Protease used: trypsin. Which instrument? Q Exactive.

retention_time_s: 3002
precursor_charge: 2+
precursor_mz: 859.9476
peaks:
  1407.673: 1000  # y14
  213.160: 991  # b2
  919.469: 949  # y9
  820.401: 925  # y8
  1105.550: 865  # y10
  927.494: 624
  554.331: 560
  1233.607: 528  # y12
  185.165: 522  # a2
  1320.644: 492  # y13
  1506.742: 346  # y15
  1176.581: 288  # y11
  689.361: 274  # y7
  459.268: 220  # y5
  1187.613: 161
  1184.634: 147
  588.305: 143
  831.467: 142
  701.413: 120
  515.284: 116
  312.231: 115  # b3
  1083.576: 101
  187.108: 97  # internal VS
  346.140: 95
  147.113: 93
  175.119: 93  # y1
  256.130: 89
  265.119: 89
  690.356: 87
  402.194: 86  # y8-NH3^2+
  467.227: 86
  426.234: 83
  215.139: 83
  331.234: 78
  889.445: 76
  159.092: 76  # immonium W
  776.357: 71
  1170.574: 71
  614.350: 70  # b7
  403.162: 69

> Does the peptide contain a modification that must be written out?
None.

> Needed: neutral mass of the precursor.
M = (m/z − 1.00728) × 2 = 1717.881 Da.

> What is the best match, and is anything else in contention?
VLVSSGAWVMTEAGGVR
Reliability: secure, 99%

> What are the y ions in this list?
y1, y5, y7, y8, y9, y10, y11, y12, y13, y14 and y15.